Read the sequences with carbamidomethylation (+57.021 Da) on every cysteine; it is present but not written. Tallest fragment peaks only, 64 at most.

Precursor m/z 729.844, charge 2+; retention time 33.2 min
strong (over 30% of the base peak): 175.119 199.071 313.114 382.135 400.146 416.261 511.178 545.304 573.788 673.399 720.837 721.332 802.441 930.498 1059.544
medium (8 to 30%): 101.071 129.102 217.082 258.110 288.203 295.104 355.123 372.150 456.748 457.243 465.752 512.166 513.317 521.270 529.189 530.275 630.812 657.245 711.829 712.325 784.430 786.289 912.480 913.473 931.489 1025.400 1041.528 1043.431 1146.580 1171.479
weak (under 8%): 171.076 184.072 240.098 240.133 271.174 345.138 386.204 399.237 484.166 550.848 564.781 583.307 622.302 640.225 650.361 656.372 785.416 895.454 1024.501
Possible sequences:
1. (-17.03)-QSNSEQEKEQLR: very high, 99%
Monoisotopic mass: 1457.6746 Da
Intensity explained: 90%
Cleavages seen: 10 of 11
Species: Mus musculus
Residues the ladder does not order: Q1-S2
Peak identities: imm(Q) at 101.071 | a2 at 171.076 | y1 at 175.119 | b2 at 199.071 | internal SE at 217.082 | internal EQ-H2O at 240.098 | internal EQ at 258.110 | y2-NH3 at 271.174 | y2 at 288.203 | b3-H2O at 295.104 | b3 at 313.114 | internal SEQ at 345.138 | a4 at 372.150 | b4-H2O at 382.135 | internal QEK at 386.204 | y3-NH3 at 399.237 | b4 at 400.146 | y3 at 416.261 | y7-H2O 2+ at 456.748 | y7-NH3 2+ at 457.243 | y7 2+ at 465.752 | b5-H2O at 511.178 | b5-NH3 at 512.166 | y8-H2O 2+ at 521.270 | b5 at 529.189 | y8 2+ at 530.275 | y4 at 545.304 | y9-H2O 2+ at 564.781 | y9 2+ at 573.788 | y10-NH3 2+ at 622.302 | y10 2+ at 630.812 | b6-NH3 at 640.225 | y5-NH3 at 656.372 | b6 at 657.245 | y5 at 673.399 | prec-H2O 2+ at 720.837 | prec-NH3 2+ at 721.332 | y6-H2O at 784.430 | y6-NH3 at 785.416 | b7 at 786.289 | y6 at 802.441 | y7-NH3 at 913.473 | y7 at 930.498 | y8-H2O at 1041.528 | b9 at 1043.431 | y8 at 1059.544 | y9 at 1146.580 | b10 at 1171.479

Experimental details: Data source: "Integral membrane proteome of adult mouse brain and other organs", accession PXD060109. Taxonomy: Mus musculus. Experimental condition: genotype: wild type; material: bladder; extract: integral membrane fraction (carbonate-extracted); time: adult. The protease used was trypsin.